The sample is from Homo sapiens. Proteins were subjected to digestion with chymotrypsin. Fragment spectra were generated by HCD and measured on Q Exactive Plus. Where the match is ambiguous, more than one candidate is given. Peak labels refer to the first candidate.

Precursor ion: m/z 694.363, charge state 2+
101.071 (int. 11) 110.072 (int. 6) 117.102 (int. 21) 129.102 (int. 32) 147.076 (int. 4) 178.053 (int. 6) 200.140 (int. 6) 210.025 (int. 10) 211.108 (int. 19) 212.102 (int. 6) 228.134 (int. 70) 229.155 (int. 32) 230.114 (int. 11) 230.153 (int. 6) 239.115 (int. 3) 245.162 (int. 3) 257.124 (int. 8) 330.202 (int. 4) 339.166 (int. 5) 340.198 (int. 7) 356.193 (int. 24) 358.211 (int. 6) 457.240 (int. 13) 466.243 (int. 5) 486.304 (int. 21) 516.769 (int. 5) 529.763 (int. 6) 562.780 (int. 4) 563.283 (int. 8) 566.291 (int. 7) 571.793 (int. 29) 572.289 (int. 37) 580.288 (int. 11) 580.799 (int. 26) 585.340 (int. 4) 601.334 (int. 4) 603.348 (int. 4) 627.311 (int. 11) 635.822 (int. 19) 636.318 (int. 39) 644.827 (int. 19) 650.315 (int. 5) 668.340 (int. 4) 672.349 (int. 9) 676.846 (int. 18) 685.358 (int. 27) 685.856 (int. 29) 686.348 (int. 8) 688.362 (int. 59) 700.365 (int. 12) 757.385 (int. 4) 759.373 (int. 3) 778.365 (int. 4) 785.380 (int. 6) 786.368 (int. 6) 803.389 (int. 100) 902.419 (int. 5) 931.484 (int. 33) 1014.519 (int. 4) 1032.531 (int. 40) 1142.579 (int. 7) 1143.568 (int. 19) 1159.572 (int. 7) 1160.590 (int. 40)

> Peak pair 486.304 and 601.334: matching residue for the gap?
The distance between the peaks is 115.030, which fits the residue mass of aspartate (D), 115.027.

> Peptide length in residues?
Residues: 12.

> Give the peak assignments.
y2 = 229.155; y3 = 330.202; y4 = 486.304; y5 = 601.334; y6 = 688.362; y7 = 803.389; y8 = 931.484; y8^2 = 466.243; y9 = 1032.531; y9^2 = 516.769; y10 = 1160.590; y10^2 = 580.799; y11^2 = 644.827; b2 = 228.134; b3 = 356.193; b4 = 457.240; b5 = 585.340; b6 = 700.365; b8 = 902.419; b9^2 = 529.763; b10 = 1159.572; b10^2 = 580.288; y7-H2O = 785.380; y7-NH3 = 786.368; y9-H2O = 1014.519; y10-H2O = 1142.579; y10-NH3 = 1143.568; y10-H2O^2 = 571.793; y10-NH3^2 = 572.289; y11-H2O^2 = 635.822; y11-NH3^2 = 636.318; b2-NH3 = 211.108; b3-NH3 = 339.166; a2 = 200.140; p-H2O^2 = 685.358; p-NH3^2 = 685.856; int QT-H2O = 212.102; int QT = 230.114; int QQ = 257.124; int QTK-H2O = 340.198; int QTK = 358.211; Imm-Q = 101.071

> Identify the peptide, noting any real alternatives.
VQQTKN[+0.9840]SDRTPL
Reliability: 0.99